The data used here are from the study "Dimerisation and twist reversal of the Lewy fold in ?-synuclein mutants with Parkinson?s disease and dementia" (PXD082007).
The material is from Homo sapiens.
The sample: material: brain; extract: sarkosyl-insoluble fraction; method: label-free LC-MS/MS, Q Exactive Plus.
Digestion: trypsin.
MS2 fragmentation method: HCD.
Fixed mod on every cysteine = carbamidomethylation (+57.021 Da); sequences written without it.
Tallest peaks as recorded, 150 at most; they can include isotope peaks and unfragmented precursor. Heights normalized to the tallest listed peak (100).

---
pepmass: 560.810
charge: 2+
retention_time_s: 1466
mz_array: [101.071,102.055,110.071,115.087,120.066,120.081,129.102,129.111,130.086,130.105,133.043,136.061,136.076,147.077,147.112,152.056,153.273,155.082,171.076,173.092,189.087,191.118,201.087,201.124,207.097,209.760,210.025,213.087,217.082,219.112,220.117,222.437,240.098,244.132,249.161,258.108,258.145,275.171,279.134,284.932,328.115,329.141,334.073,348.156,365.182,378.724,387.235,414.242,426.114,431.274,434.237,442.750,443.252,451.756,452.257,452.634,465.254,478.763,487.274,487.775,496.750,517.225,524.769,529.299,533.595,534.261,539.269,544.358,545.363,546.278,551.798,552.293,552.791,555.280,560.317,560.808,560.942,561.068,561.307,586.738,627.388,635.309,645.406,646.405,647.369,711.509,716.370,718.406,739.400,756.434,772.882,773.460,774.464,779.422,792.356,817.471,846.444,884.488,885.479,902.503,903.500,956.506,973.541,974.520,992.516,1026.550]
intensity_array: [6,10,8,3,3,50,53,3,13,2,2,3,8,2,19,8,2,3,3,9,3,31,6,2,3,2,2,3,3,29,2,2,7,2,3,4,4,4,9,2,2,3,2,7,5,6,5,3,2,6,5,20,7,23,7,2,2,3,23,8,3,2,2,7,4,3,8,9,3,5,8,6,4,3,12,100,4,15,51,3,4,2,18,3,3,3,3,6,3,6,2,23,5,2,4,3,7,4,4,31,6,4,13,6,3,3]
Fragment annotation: imm Q = 101.07 | imm E = 102.06 | imm F = 120.08 | y1-H2O = 129.10 | y1-NH3 = 130.09 | y1-H2O isotope = 130.11 | y1 = 147.11 | internal AE-CO = 173.09 | a2 = 191.12 | internal AE = 201.09 | b2 = 219.11 | b2 isotope = 220.12 | internal EQ-H2O = 240.10 | internal EQ = 258.11 | y2-NH3 = 258.15 | y2 = 275.17 | b3 = 348.16 | y6-NH3++ = 378.72 | y6++ = 387.24 | y3-NH3 = 414.24 | y3 = 431.27 | y7-H2O++ = 442.75 | y7-H2O++ isotope = 443.25 | y7++ = 451.76 | y7++ isotope = 452.26 | y8-NH3++ = 478.76 | y8++ = 487.27 | y8++ isotope = 487.78 | y4 = 544.36 | y4 isotope = 545.36 | prec-H2O++ = 551.80 | prec-NH3++ = 552.29 | prec-NH3++ isotope = 552.79 | prec++ = 560.81 | prec++ isotope = 561.31 | y5-H2O = 627.39 | y5 = 645.41 | y5 isotope = 646.41 | y6-NH3 = 756.43 | y6 = 773.46 | y6 isotope = 774.46 | b7 = 846.44 | y7-H2O = 884.49 | y7-NH3 = 885.48 | y7 = 902.50 | y7 isotope = 903.50 | y8 = 973.54
Putative IDs:
- FAEQTLRQK - 0.99
Mods: none
Explained intensity: 75%
Backbone bonds with an ion: 8 of 8
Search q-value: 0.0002
Source protein: Plectin (PLEC, Q15149)
Location: 2310-2318
Observed mass: 1119.605 Da
Order not fixed by the main ion series: none